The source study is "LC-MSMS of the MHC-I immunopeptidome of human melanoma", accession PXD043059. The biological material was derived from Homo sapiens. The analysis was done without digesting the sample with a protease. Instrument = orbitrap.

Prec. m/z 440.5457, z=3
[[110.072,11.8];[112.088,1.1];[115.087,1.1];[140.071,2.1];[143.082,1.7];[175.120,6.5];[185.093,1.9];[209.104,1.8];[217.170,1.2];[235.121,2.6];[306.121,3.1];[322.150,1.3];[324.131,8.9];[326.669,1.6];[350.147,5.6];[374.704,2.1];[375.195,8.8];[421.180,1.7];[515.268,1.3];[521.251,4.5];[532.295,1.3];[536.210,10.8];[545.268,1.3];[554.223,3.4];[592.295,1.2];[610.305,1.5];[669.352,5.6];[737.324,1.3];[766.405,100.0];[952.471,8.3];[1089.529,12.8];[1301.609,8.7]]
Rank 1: ETHADPHNSRR
ID confidence: 0.99
Modified residues: none
Precursor error: +2.0 ppm
Source protein: Stearoyl-CoA desaturase (SCD, O00767)
Position in protein: 165-175
Protein's organism: Homo sapiens
Neutral mass: 1318.615 Da
Residues whose order the peaks leave open: E1-T2, A4-D5, N8-R10
Peak annotations: 110.072 (imm(H)), 112.088 (imm(R-NH3)), 175.120 (y1), 209.104 (HA internal), 235.121 (PH internal), 324.131 (HAD internal), 326.669 (y5-NH3 2+), 350.147 (b3-H2O), 374.704 (y6-H2O 2+), 375.195 (y6-NH3 2+), 421.180 (b4-H2O), 515.268 (y4-NH3), 532.295 (y4), 536.210 (b5-H2O), 545.268 (y9 2+), 554.223 (b5), 592.295 (PHNSR internal), 669.352 (y5), 766.405 (y6), 952.471 (y8), 1089.529 (y9)